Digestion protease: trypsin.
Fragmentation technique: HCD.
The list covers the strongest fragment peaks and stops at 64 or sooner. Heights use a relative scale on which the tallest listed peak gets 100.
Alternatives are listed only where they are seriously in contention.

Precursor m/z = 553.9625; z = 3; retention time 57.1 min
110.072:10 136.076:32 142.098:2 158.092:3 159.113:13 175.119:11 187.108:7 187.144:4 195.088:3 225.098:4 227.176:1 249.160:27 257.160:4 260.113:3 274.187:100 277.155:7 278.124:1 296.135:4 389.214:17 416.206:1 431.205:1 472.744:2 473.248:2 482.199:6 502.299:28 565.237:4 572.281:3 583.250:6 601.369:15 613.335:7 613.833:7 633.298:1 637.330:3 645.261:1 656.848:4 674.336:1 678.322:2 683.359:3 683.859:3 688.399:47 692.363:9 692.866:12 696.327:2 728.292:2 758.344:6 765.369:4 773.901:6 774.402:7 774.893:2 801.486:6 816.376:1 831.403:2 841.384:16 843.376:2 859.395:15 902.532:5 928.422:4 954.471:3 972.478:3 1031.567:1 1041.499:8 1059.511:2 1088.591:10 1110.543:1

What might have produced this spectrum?
LYASHGETISVLDVR
How sure: 0.99

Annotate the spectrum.
110.072 is imm H, 136.076 is imm Y, 158.092 is y1-NH3, 159.113 is int. SV-CO, 175.119 is y1, 187.108 is int. SV, 195.088 is int. HG, 225.098 is int. SH, 249.160 is a2, 257.160 is y2-NH3, 274.187 is y2, 277.155 is b2, 278.124 is int. ASH-H2O, 296.135 is int. ASH, 389.214 is y3, 502.299 is y4, 572.281 is b5, 601.369 is y5, 613.335 is y11++, 613.833 is y11++ M+1, 656.848 is y12++, 683.359 is y13-H2O++, 683.859 is y13-NH3++, 688.399 is y6, 692.363 is y13++, 692.866 is y13++ M+1, 758.344 is b7, 773.901 is y14++, 774.402 is y14++ M+1, 801.486 is y7, 831.403 is a8, 841.384 is b8-H2O, 859.395 is b8, 902.532 is y8, 954.471 is b9-H2O, 972.478 is b9, 1031.567 is y9, 1041.499 is b10-H2O, 1059.511 is b10, 1088.591 is y10

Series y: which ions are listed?
y1, y2, y3, y4, y5, y6, y7, y8, y9, y10, y11, y12, y13 and y14.

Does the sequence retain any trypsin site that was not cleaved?
Count: 0.

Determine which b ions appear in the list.
b2, b5, b7, b8, b9 and b10.

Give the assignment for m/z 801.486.
Ion y7 is the peak at m/z 801.486: the last 7 residues (ISVLDVR), charge 1+.